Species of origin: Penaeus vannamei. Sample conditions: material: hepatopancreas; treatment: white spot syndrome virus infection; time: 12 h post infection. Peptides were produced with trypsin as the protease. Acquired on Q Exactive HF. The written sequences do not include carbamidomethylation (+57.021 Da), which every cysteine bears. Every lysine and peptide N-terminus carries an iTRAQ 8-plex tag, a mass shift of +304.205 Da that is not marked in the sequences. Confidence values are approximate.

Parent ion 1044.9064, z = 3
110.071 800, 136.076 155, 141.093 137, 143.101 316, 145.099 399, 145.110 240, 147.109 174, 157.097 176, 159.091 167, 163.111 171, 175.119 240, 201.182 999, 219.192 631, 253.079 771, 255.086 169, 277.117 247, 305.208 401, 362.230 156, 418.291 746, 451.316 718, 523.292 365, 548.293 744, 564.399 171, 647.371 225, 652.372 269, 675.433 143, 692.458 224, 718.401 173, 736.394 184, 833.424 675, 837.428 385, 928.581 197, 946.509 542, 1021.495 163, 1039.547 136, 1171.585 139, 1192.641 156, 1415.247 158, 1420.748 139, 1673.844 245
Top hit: GADVADLVFEVIQHENYHVQIK
Confidence: confident
Modifications: only the fixed ones
Precursor error: +3.5 ppm
Cleavages seen: 14 of 21
Specificity: one end was not made by the enzyme
Order taken from the database: A2-D3, V8-F9, E10-V11, I12-Q13, H14-Y17
Fragment matches: 451.316 [y1] | 564.399 [y2] | 692.458 [y3] | 928.581 [y5] | 736.394 [y9^2] | 362.230 [b1] | 548.293 [b3] | 647.371 [b4] | 718.401 [b5] | 833.424 [b6] | 946.509 [b7] | 1192.641 [b9] | 1420.748 [b11] | 1171.585 [b18^2] | 675.433 [y3-NH3] | 277.117 [internal-FE] | 110.071 [Imm-H] | 136.076 [Imm-Y] | 305.208 [whole tag]